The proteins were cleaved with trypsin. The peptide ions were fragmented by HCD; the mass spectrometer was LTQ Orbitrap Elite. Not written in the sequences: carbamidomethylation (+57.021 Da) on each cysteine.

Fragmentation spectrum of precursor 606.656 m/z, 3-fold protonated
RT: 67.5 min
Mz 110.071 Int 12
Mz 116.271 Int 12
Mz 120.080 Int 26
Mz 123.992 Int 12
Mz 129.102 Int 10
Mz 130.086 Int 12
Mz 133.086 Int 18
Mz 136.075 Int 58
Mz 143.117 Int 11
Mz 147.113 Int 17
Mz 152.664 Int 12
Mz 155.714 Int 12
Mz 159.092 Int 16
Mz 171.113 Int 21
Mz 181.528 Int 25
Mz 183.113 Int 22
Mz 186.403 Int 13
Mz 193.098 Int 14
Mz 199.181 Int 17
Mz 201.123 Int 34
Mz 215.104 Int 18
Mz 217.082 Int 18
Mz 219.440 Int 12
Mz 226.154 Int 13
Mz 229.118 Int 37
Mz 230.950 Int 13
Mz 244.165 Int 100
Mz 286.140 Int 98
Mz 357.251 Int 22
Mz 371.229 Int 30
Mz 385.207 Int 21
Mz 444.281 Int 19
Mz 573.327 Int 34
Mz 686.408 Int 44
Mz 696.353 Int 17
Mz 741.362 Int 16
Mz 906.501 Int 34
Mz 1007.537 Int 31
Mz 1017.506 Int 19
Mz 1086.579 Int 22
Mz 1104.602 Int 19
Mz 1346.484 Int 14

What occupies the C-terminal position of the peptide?
Lysine (K)

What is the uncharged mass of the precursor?
1816.946 Da, found by subtracting 1.00728 from the m/z and multiplying the difference by 3.

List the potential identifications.
LDGLVDTPTGYIESLPK (confident, 99%)

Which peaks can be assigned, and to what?
y1+ (147.113), y2+ (244.165), y3+ (357.251), y4+ (444.281), y5+ (573.327), y6+ (686.408), y8+ (906.501), y9+ (1007.537), y10+ (1104.602), b2+ (229.118), b3+ (286.140), y1-H2O+ (129.102), y1-NH3+ (130.086), y2-H2O+ (226.154), y10-H2O+ (1086.579), b7-H2O+ (696.353), a2+ (201.123), GL-CO internal (143.117), GL internal (171.113), VD internal (215.104), DT internal (217.082), DGLV internal (385.207), imm Y (136.075)

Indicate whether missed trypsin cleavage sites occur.
Zero.

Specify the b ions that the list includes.
b2 and b3.